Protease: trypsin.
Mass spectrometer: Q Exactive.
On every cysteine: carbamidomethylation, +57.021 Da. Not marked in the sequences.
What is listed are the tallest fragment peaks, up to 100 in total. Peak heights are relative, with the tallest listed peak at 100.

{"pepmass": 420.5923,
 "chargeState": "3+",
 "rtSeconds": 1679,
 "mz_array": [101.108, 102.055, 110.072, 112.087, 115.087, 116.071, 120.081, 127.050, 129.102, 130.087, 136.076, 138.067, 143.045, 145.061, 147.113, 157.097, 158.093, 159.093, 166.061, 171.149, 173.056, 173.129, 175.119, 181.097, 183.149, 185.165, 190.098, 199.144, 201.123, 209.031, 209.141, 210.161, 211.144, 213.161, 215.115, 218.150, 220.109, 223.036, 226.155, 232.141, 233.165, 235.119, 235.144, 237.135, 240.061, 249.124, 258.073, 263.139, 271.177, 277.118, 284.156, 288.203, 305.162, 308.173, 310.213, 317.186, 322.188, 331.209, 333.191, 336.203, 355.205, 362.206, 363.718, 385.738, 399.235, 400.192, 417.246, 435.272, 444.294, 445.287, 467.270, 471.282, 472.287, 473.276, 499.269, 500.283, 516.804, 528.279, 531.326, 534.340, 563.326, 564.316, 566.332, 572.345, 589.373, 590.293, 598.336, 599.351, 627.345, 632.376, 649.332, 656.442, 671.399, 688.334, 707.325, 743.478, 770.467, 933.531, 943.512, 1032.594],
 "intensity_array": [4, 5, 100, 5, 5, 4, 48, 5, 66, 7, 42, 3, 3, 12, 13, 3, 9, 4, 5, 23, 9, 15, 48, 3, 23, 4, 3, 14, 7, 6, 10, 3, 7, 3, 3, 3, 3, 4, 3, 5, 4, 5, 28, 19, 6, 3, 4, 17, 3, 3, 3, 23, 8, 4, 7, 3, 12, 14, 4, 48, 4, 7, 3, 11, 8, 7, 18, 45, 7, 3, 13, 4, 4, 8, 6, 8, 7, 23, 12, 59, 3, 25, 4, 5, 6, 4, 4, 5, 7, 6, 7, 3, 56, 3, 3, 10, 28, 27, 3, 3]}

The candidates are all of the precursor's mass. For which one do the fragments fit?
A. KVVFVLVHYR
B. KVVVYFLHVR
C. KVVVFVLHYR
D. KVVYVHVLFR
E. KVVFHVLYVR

D: KVVYVHVLFR. Series b and y, matched ions: 6 for A, 9 for B, 6 for C, 15 for D and 6 for E.

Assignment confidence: high, 99%
Marked peaks: 101.108 [a1], 110.072 [immonium H], 112.087 [immonium R-NH3], 120.081 [immonium F], 136.076 [immonium Y], 158.093 [y1-NH3], 171.149 [int(VV-CO)], 175.119 [y1], 185.165 [int(VL-CO)], 199.144 [int(VV)], 209.141 [int(VH-CO)], 210.161 [b2-H2O], 211.144 [b2-NH3], 213.161 [int(VL)], 235.144 [int(VY-CO)], 237.135 [int(VH)], 263.139 [int(VY)], 305.162 [y2-NH3], 310.213 [b3-NH3], 322.188 [y2], 336.203 [y5 2+], 355.205 [b6-NH3 2+], 362.206 [int(VVY)], 363.718 [b6 2+], 385.738 [y6 2+], 435.272 [y3], 467.270 [y7 2+], 473.276 [b4-NH3], 499.269 [int(VYVH)], 516.804 [y8 2+], 534.340 [y4], 566.332 [y9 2+], 572.345 [b5-NH3], 589.373 [b5], 671.399 [y5], 770.467 [y6], 933.531 [y7], 1032.594 [y8]